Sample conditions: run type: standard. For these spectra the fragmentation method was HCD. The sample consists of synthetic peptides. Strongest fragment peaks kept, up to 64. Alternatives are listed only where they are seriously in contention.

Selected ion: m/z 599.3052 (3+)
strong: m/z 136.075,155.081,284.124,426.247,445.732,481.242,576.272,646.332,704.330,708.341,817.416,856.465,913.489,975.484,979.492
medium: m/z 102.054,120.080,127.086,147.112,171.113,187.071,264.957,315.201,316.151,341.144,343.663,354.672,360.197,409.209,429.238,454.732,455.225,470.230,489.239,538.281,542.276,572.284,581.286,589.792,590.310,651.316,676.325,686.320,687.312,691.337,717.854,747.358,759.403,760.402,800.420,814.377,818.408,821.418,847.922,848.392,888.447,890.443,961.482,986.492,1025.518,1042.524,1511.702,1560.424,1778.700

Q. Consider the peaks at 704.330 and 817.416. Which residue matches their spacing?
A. Measured gap 113.086 versus residue mass 113.084: a match to leucine or isoleucine (L/I).

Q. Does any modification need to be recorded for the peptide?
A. No, nothing to report.

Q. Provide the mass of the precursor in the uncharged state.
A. A neutral mass of 1794.894 Da follows from (m/z − 1.00728) × 3.

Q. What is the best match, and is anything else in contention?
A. GHGTLGQGLSALQSEQGR, probability 99%

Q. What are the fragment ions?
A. E immonium (102.054), internal LG (171.113), y6-H2O++ (343.663), b8++ (354.672), y3 (360.197), y7++ (409.209), b10-H2O++ (445.732), b10++ (454.732), b11-H2O++ (481.242), y4 (489.239), b12-NH3++ (538.281), y5 (576.272), b7 (651.316), y6-H2O (686.320), y6-NH3 (687.312), y6 (704.330), b8 (708.341), y7 (817.416), b9 (821.418), y8 (888.447), b10-H2O (890.443), b11-H2O (961.482), y9 (975.484), b11 (979.492)

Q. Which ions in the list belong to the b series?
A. b7, b8, b9, b10 and b11.

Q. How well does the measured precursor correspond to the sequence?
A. The expected m/z is 599.3064, making the error -1.9 ppm.